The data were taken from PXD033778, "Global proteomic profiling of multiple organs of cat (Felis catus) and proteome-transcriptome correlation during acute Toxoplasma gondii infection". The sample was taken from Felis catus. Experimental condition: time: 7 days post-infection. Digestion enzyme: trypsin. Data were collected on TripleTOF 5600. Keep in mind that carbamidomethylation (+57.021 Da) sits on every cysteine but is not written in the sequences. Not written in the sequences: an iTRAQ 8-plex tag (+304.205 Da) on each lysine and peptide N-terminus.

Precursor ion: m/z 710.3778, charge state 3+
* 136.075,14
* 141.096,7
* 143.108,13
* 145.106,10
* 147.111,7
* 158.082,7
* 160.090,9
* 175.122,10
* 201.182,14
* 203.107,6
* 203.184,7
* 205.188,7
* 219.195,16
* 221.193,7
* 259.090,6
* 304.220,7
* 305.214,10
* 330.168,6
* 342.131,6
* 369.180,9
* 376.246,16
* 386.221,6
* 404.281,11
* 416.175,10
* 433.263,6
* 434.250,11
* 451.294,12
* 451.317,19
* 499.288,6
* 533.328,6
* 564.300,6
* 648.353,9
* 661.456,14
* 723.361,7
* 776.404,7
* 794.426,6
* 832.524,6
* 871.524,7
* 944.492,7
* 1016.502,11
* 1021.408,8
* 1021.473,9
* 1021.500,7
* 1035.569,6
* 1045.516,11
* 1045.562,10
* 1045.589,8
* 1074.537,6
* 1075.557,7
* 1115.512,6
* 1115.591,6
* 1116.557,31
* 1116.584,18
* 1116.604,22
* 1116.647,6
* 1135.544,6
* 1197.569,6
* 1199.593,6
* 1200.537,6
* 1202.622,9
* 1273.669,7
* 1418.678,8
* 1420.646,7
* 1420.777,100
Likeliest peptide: EVDSGNDIYGNPIK, probability 99%
Elemental formula: C79[13C]14H149N23[15N]2O31
Intensity explained: 19%
Protein match: Metalloproteinase inhibitor 2 (TIMP2, A0ABI7XM89)
Location: 37-50
Order not shown by the fragments: S4-D7, I8-Y9, G10-N11, P12-I13
Peak identities: 136.075: imm Y | 305.214: whole tag | 434.250: b1+ | 451.317: y1+ | 533.328: b2+ | 648.353: b3+ | 661.456: y3+ | 832.524: y5+ | 1021.473: b7+ | 1116.557: b8-H2O+